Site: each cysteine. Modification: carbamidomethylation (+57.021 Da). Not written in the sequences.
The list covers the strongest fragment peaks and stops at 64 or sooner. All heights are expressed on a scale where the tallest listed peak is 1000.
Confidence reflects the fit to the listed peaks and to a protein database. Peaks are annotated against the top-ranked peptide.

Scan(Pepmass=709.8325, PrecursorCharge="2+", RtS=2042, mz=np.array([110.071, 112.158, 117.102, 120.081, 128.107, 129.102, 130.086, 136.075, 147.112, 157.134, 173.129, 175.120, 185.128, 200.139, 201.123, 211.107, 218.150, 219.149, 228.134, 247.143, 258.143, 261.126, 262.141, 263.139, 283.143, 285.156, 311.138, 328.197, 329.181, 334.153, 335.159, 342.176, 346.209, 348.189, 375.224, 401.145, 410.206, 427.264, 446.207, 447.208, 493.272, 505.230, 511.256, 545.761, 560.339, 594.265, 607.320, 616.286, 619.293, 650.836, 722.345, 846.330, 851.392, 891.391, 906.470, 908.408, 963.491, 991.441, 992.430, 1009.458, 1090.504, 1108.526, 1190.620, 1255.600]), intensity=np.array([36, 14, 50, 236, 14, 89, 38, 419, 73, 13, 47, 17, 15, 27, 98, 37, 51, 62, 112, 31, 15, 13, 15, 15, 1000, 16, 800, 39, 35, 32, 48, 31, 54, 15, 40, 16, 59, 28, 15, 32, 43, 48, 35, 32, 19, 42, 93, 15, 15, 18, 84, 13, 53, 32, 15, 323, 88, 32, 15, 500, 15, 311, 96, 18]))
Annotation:
* 147.112 = y1
* 218.150 = y2
* 346.209 = y3
* 493.272 = y4
* 607.320 = y5
* 722.345 = y6
* 851.392 = y7
* 908.408 = y8
* 1009.458 = y9
* 505.230 = y9(2+)
* 1108.526 = y10
* 1255.600 = y11
* 311.138 = b2
* 410.206 = b3
* 511.256 = b4
* 129.102 = y1-H2O
* 130.086 = y1-NH3
* 200.139 = y2-H2O
* 201.123 = y2-NH3
* 328.197 = y3-H2O
* 329.181 = y3-NH3
* 891.391 = y8-NH3
* 991.441 = y9-H2O
* 992.430 = y9-NH3
* 1090.504 = y10-H2O
* 545.761 = y10-H2O(2+)
* 619.293 = y11-H2O(2+)
* 283.143 = a2
* 219.149 = FV-CO internal
* 247.143 = FV internal
* 258.143 = VTG internal
* 348.189 = FVT internal
* 120.081 = imm. F
* 136.075 = imm. Y
Plausible peptides:
1. YFVTGEDNFQAK (0.99)
Precursor error: -0.7 ppm
Intensity explained: 83%
Bonds covered: 11 of 11
Protein's organism: Psylliodes chrysocephalus
Observed mass: 1417.650 Da
Stretches of unproven order: none
Another precursor seems to contribute: VQGGIGSCVSLNVK (2+), giving b2 228.134, b3 285.156, b4 342.176, y5 560.339, y8 906.470, y9 963.491, y12 1190.620

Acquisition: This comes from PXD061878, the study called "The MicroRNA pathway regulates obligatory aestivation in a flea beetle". Taxon: Psylliodes chrysocephalus. Conditions of this sample: material: whole body, adult females (pool of 4). Digestion protease: trypsin. Data were collected with HCD fragmentation on Q Exactive.